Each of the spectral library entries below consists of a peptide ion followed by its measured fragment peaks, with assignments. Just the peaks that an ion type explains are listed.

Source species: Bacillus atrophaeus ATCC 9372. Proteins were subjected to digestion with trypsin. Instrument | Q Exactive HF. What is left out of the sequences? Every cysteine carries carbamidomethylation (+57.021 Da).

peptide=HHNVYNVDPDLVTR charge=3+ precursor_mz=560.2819
136.076/45 = imm. Y
175.120/12 = y1
195.089/6 = b3²⁺
213.088/10 = int. DP
214.118/7 = int. NV
275.123/19 = b2
278.115/9 = int. YN
350.701/21 = y6²⁺
383.177/26 = b6²⁺
488.237/28 = b4
488.317/30 = y4
490.223/8 = b8²⁺
603.348/9 = y5
651.297/14 = b5
700.397/100 = y6
765.343/28 = b6
815.426/22 = y7
979.428/8 = b8
Probability: 99%

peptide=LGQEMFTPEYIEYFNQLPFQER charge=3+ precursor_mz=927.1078
227.102/4 = int. PE
243.109/4 = int. NQ
299.171/6 = b3
304.163/5 = y2
338.674/5 = y5²⁺
390.168/9 = int. PEY
428.213/5 = b4
432.220/4 = y3
503.247/5 = int. PEYI
559.252/4 = b5
579.285/5 = y4
632.292/8 = int. PEYIE
659.311/7 = y5-NH3
676.340/100 = y5
706.320/6 = b6
789.430/27 = y6
795.356/6 = int. PEYIEY
807.369/10 = b7
900.444/4 = y7-NH3
917.475/14 = y7
1014.500/5 = y8-NH3
1031.525/24 = y8
1033.477/8 = b9
1161.562/6 = y9-NH3
1167.553/4 = y18-H2O²⁺
1178.588/14 = y9
1196.529/8 = b10
1309.607/4 = b11
1324.620/3 = y10-NH3
1341.661/8 = y10
1438.662/7 = b12
1470.684/7 = y11
Probability: 99%

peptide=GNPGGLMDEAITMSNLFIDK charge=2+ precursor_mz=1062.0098
147.113/17 = y1
212.103/26 = int. PGG
228.133/10 = int. GGL
262.138/18 = y2
325.186/27 = int. PGGL
366.136/24 = b5-NH3
375.221/17 = y3
456.225/12 = int. PGGLM
479.225/25 = b6-NH3
496.251/23 = b6
522.291/27 = y4
610.255/11 = b7-NH3
635.376/19 = y5
836.450/32 = y7
967.474/29 = y8
976.476/70 = y18²⁺
1068.538/100 = y9
1181.617/29 = y10
1252.665/39 = y11
1381.694/32 = y12
1496.725/46 = y13
1627.770/39 = y14
1797.858/11 = y16
Probability: 99%

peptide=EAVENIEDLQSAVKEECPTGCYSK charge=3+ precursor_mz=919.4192
201.087/57 = b2
282.145/25 = b3-H2O
300.156/19 = b3
343.159/16 = int. VEN
397.206/15 = y3
526.210/13 = b5-NH3
614.253/14 = y5
638.305/16 = b6-H2O
808.362/18 = y14²⁺
812.360/46 = y7
863.868/13 = y15-NH3²⁺
928.923/35 = y16²⁺
972.390/29 = y8
986.437/35 = y17²⁺
1041.953/19 = y18-H2O²⁺
1050.970/100 = y18²⁺
1107.502/38 = y19²⁺
1141.524/19 = b10
1164.521/40 = y20²⁺
1220.027/17 = y21-H2O²⁺
1229.037/42 = y21²⁺
1230.471/44 = y10
1358.557/30 = y11
1457.619/17 = y12
1615.696/21 = y14
Probability: 99%

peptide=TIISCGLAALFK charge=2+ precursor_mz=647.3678
120.081/26 = imm. F
129.102/21 = y1-H2O
130.087/7 = y1-NH3
143.117/8 = int. GL-CO
147.112/12 = y1
171.112/5 = int. GL
173.127/3 = int. IS-CO
187.144/100 = a2
201.122/8 = int. IS
215.139/57 = b2
294.180/9 = y2
478.303/6 = y4
549.336/9 = y5
719.440/12 = y7
879.463/12 = y8
966.506/41 = y9
1000.560/4 = b10
1079.593/31 = y10
Probability: 99%